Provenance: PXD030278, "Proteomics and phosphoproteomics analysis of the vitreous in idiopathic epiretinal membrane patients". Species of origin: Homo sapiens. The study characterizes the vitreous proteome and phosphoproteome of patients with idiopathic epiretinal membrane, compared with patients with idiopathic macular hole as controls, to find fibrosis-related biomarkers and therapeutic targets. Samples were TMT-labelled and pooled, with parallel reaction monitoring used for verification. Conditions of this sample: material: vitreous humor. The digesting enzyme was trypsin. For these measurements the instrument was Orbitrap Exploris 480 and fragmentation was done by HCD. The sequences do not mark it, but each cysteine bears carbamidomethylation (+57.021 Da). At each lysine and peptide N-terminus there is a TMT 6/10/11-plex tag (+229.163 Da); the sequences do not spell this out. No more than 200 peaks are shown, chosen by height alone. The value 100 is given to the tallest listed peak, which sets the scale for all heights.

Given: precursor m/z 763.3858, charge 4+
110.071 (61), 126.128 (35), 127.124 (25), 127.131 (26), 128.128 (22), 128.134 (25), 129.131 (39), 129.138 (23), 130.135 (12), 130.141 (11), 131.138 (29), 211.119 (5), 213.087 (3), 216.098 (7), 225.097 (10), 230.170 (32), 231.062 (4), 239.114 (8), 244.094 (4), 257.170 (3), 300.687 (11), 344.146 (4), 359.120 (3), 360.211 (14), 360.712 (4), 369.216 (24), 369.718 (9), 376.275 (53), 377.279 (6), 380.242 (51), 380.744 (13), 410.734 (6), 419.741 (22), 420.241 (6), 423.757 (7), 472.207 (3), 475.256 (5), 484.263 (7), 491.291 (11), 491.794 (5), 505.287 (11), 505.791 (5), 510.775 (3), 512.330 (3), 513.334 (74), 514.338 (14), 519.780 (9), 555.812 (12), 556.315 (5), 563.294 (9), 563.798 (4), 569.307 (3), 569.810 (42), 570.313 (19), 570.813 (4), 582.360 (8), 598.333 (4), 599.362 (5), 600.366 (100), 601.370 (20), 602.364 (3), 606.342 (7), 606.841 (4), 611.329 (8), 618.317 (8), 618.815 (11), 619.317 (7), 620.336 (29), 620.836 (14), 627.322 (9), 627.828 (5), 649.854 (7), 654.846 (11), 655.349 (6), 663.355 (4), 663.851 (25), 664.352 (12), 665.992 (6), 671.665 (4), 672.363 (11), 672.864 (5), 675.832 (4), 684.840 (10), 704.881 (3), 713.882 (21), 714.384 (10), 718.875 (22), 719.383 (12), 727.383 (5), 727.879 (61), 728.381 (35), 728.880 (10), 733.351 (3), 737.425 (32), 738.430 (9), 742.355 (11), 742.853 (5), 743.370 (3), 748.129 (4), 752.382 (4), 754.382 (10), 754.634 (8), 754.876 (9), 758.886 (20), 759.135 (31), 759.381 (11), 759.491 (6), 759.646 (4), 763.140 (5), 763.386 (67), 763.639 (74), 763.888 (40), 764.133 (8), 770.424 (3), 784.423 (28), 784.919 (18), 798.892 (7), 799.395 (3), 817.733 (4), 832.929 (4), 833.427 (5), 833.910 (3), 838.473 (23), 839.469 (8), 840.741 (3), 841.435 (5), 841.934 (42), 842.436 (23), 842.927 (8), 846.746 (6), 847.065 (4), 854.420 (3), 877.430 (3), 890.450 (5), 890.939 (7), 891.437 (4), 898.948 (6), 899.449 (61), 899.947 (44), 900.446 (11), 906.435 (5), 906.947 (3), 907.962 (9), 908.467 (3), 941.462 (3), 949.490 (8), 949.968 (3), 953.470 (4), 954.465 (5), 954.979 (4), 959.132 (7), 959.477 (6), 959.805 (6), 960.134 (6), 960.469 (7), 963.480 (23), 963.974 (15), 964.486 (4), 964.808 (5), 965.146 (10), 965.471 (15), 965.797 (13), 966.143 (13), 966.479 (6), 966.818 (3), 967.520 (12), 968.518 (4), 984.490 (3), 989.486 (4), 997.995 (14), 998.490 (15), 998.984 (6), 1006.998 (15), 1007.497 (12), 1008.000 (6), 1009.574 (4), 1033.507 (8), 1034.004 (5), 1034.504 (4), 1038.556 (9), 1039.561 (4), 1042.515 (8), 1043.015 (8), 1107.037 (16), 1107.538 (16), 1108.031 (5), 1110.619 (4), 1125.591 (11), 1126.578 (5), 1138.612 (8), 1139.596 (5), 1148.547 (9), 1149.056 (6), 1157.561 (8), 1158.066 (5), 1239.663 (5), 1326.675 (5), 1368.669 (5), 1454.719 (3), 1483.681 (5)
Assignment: GKDSYETSQLDDQSAETHSHK
How sure: 99%
Mass error: -1.8 ppm
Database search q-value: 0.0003
Protein: Osteopontin (SPP1, P10451)
Location: 221-241
Precursor neutral mass: 3049.514 Da
Stretches of unproven order: G1-D3
Peak labels:
imm(H) 110.071
reporter 126.128
reporter 127.124
reporter 127.131
reporter 128.128
reporter 128.134
reporter 129.131
reporter 129.138
reporter 130.135
reporter 130.141
reporter 131.138
int TH-CO 211.119
int SQ 216.098
int HS 225.097
whole tag 230.170
int DD 231.062
int TH 239.114
int DQ 244.094
y2²⁺ 257.170
y3²⁺ 300.687
int LDD 344.146
int DDQ 359.120
y4-H2O²⁺ 360.211
y4-H2O²⁺ isotope 360.712
y4²⁺ 369.216
y4²⁺ isotope 369.718
y1 376.275
y1 isotope 377.279
b3²⁺ 380.242
b3²⁺ isotope 380.744
y5-H2O²⁺ 410.734
y5²⁺ 419.741
y5²⁺ isotope 420.241
b4²⁺ 423.757
int QLDD 472.207
y6-H2O²⁺ 475.256
y6²⁺ 484.263
b5²⁺ 505.287
b5²⁺ isotope 505.791
y7-H2O²⁺ 510.775
y2 513.334
y2 isotope 514.338
y7²⁺ 519.780
y8²⁺ 563.294
y8²⁺ isotope 563.798
b6²⁺ 569.810
b6²⁺ isotope 570.313
b6²⁺ 2nd isotope 570.813
y3-H2O 582.360
y3 600.366
y3 isotope 601.370
b7-H2O²⁺ 611.329
y9-H2O²⁺ 618.317
y9-NH3²⁺ 618.815
y9-NH3²⁺ isotope 619.317
b7²⁺ 620.336
b7²⁺ isotope 620.836
y9²⁺ 627.322
y9²⁺ isotope 627.828
b8-H2O²⁺ 654.846
b8-H2O²⁺ isotope 655.349
b8²⁺ 663.851
b8²⁺ isotope 664.352
y10-H2O²⁺ 675.832
y10²⁺ 684.840
b9-H2O²⁺ 718.875
b9-H2O²⁺ isotope 719.383
b9²⁺ 727.879
b9²⁺ isotope 728.381
b9²⁺ 2nd isotope 728.880
y11-H2O²⁺ 733.351
y4 737.425
y4 isotope 738.430
y11²⁺ 742.355
y11²⁺ isotope 742.853
parent-H2O⁴⁺ 758.886
parent-NH3⁴⁺ 759.135
parent-NH3⁴⁺ isotope 759.381
parent⁴⁺ 763.386
parent⁴⁺ isotope 763.639
parent⁴⁺ 2nd isotope 763.888
parent⁴⁺ 3rd isotope 764.133
b10²⁺ 784.423
b10²⁺ isotope 784.919
y12²⁺ 798.892
y12²⁺ isotope 799.395
b18³⁺ 817.733
b11-H2O²⁺ 832.929
b11-NH3²⁺ 833.427
y5 838.473
y5 isotope 839.469
b11²⁺ 841.934
b11²⁺ isotope 842.436
b19³⁺ 846.746
y13-NH3²⁺ 854.420
b12-H2O²⁺ 890.450
b12-NH3²⁺ 890.939
b12-NH3²⁺ isotope 891.437
b12²⁺ 899.449
b12²⁺ isotope 899.947
b12²⁺ 2nd isotope 900.446
y14²⁺ 906.435
b13-H2O²⁺ 954.465
b13²⁺ 963.480
b13²⁺ isotope 963.974
y6 967.520
y6 isotope 968.518
b14-H2O²⁺ 997.995
b14-H2O²⁺ isotope 998.490
b14-H2O²⁺ 2nd isotope 998.984
b14²⁺ 1006.998
b14²⁺ isotope 1007.497
b14²⁺ 2nd isotope 1008.000
b5 1009.574
b15-H2O²⁺ 1033.507
b15-H2O²⁺ isotope 1034.004
b15-H2O²⁺ 2nd isotope 1034.504
y7 1038.556
y7 isotope 1039.561
b15²⁺ 1042.515
b15²⁺ isotope 1043.015
b16²⁺ 1107.037
b16²⁺ isotope 1107.538
b16²⁺ 2nd isotope 1108.031
a6 1110.619
y8 1125.591
b6 1138.612
b17-H2O²⁺ 1148.547
b17-H2O²⁺ isotope 1149.056
b17²⁺ 1157.561
b17²⁺ isotope 1158.066
b7 1239.663
y10 1368.669
y11 1483.681